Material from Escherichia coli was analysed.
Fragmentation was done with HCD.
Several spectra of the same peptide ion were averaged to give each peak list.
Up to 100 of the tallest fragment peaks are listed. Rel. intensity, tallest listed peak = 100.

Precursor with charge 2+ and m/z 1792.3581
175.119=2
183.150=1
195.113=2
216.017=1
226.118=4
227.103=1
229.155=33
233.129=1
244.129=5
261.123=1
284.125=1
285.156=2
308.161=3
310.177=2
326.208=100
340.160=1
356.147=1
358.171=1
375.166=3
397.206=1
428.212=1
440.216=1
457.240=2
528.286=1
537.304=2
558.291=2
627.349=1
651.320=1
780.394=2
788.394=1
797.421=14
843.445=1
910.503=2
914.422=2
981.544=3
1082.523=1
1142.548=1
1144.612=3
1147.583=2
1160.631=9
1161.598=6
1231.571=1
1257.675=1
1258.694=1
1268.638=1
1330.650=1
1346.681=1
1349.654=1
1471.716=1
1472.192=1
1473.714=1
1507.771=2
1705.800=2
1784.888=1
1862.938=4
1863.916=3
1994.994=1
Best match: DKNVAVFDTAFHQTM(ox)PEESYLYALPYNLYK
Confidence: confident, 98%
Could also be: none
Modifications: oxidation on M15 | Molecular formula: C166H239N37O50S | Calculated monoisotopic mass: 3582.7017 Da | Matched intensity: 26% | Protein match: Acetate kinase (ackA, P0A6A3) | Position in protein: 143-172
Peak labels:
mz,ion
797.421,y6
244.129,b2
1862.938,y15
226.118,b2-H2O
1863.916,y15 13C
375.166,int. PYN
981.544,y8
1144.612,y9
910.503,y7
780.394,y6-NH3
310.177,y2
537.304,y4
1507.771,y12
457.240,b4
285.156,int. NVA
1257.675,y10
227.103,b2-NH3
528.286,b5
340.160,b3-H2O
1473.714,b13
1258.694,y10 13C
627.349,b6
358.171,b3
651.320,int. PYNLY
440.216,b4-NH3
356.147,int. PEE